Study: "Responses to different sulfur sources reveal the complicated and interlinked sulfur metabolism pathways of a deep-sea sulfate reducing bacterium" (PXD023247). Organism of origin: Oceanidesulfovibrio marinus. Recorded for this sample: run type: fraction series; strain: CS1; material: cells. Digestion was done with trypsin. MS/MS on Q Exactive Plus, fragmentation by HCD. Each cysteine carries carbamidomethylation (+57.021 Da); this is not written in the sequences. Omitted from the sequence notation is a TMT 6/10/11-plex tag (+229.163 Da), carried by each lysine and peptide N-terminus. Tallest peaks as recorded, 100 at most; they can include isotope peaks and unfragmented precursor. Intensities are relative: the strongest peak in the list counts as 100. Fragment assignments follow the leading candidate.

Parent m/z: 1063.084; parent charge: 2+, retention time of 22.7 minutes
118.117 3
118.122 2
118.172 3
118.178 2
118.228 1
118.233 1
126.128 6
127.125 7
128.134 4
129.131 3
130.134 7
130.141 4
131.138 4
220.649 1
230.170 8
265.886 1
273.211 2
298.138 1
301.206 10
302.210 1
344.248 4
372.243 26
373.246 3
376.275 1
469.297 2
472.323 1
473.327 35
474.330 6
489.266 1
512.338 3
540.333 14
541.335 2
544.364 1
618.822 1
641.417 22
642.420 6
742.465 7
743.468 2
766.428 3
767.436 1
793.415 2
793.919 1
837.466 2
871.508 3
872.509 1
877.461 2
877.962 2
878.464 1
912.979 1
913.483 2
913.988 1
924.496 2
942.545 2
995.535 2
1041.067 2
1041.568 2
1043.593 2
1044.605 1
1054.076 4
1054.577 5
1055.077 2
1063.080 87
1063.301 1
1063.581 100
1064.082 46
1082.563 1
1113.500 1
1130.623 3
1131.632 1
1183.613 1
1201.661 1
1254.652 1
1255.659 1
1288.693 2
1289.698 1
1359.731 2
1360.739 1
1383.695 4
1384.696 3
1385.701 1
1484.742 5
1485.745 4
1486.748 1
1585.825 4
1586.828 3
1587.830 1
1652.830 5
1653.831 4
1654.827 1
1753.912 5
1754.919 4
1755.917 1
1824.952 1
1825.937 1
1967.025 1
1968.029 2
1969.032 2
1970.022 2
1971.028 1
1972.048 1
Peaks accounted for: reporter = 126.128; reporter = 127.125; reporter = 128.134; reporter = 129.131; reporter = 130.134; reporter = 130.141; reporter = 131.138; whole tag = 230.170; a1 = 273.211; int(APE) = 298.138; b1 = 301.206; b1 isotope = 302.210; a2 = 344.248; b2 = 372.243; b2 isotope = 373.246; y1 = 376.275; b3 = 469.297; y2 = 473.327; y2 isotope = 474.330; a4 = 512.338; b4 = 540.333; b4 isotope = 541.335; y3 = 544.364; y4 = 641.417; y4 isotope = 642.420; y5 = 742.465; y5 isotope = 743.468; b6 = 766.428; b6 isotope = 767.436; y14++ = 793.415; y14++ isotope = 793.919; b7 = 837.466; y6 = 871.508; y6 isotope = 872.509; y16++ = 877.461; y16++ isotope = 877.962; y16++ 2nd isotope = 878.464; y17++ = 912.979; y17++ isotope = 913.483; y17++ 2nd isotope = 913.988; b8 = 924.496; y7 = 942.545; b9 = 995.535; y8 = 1043.593; y8 isotope = 1044.605; parent-H2O++ = 1054.076; a10 = 1054.577; parent++ = 1063.080; parent++ isotope = 1063.581; parent++ 2nd isotope = 1064.082; b10 = 1082.563; y9 = 1130.623; y9 isotope = 1131.632; b11 = 1183.613; y10 = 1201.661; b12 = 1254.652; b12 isotope = 1255.659; y11 = 1288.693; y11 isotope = 1289.698; y12 = 1359.731; y12 isotope = 1360.739; b13 = 1383.695; b13 isotope = 1384.696; b13 2nd isotope = 1385.701; b14 = 1484.742; b14 isotope = 1485.745; b14 2nd isotope = 1486.748; y14 = 1585.825; y14 isotope = 1586.828; y14 2nd isotope = 1587.830; b16 = 1652.830; b16 isotope = 1653.831; b16 2nd isotope = 1654.827; y16 = 1753.912; y16 isotope = 1754.919; y16 2nd isotope = 1755.917; y17 = 1824.952
Proposed sequence: AAPAPEASASTAETPAPK
Match probability: 99%
Alternatives: n/a
Modifications: only the fixed ones | Calculated mass: 2124.1468 Da | Matched intensity: 94% | Backbone bonds with an ion: 16 of 17 | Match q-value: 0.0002 | Source protein: Small ribosomal subunit protein uS2 (rpsB, A0A6P1ZKW0) | Organism: Oceanidesulfovibrio marinus | Precursor neutral mass: 2124.153 Da